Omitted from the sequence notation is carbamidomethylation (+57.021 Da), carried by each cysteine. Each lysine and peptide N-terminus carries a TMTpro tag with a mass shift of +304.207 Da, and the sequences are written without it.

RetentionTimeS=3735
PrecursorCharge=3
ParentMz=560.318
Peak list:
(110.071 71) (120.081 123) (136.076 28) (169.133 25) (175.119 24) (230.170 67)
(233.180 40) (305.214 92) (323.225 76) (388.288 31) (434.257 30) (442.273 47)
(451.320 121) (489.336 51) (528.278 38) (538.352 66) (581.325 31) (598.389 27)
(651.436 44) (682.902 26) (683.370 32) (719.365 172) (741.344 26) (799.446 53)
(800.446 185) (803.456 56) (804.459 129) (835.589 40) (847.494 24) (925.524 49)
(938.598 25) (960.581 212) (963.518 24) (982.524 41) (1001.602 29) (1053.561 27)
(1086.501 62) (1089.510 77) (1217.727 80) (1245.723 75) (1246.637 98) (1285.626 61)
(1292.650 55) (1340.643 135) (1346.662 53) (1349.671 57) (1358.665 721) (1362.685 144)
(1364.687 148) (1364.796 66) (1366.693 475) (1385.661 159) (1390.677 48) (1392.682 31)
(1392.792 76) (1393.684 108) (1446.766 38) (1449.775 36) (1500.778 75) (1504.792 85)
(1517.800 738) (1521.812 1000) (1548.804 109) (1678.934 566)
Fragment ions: -
Candidate sequences: not identified

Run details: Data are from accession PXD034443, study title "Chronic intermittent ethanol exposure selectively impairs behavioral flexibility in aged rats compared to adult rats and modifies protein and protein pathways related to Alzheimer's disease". Sampled organism(s): Rattus norvegicus. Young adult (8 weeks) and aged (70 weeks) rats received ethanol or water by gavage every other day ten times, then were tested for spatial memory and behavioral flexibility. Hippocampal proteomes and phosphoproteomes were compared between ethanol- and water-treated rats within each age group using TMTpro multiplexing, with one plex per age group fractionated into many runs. The sample: material: hippocampus; time: aged (70 weeks old at start); tmt mix: ethanol gavage and water gavage rats; fraction: 6. Digestion was done with trypsin. Run on Q Exactive HF.